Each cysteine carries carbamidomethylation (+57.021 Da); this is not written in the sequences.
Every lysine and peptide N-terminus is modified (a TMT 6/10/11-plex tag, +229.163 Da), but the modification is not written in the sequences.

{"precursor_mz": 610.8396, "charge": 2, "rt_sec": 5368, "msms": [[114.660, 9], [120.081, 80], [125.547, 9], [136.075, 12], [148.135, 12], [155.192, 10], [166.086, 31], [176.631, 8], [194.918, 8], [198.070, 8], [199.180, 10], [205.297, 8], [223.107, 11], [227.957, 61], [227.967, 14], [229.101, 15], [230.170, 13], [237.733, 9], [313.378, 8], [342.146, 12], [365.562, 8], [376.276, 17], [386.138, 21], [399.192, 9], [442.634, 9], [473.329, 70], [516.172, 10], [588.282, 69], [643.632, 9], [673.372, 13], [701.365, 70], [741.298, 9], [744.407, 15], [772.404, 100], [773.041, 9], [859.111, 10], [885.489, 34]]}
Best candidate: DNEIAIIGF
Estimated confidence: secure, 99%
Close rivals: nothing close
Modifications: only the fixed ones
Elemental formula: C53[13C]4H90N11[15N]O17
Backbone bonds with an ion: 6 of 8
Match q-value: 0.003
Source protein: Protein disulfide-isomerase (Pdi, P54399)
Position in protein: 152-160
Observed mass: 1219.665 Da
Specificity: one end was not made by the enzyme
Explained peaks:
- b(5), 772.404
- imm F, 120.081
- b(4), 701.365
- b(3), 588.282
- b(6), 885.489
- y(1), 166.086
- a(5), 744.407
- intact tag, 230.170
- a(4), 673.372
- y(2), 223.107

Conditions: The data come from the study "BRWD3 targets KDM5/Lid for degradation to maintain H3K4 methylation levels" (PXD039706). Organism of origin: Drosophila melanogaster. Sample conditions: material: embryos; time: 18-24 h after egg laying; extract: anti-HA immunoprecipitation; mixed conditions: BRWD3-HA IP and Oregon-R control IP, 3 replicates each. Protein digestion was performed with trypsin. Setup: Orbitrap Fusion, HCD.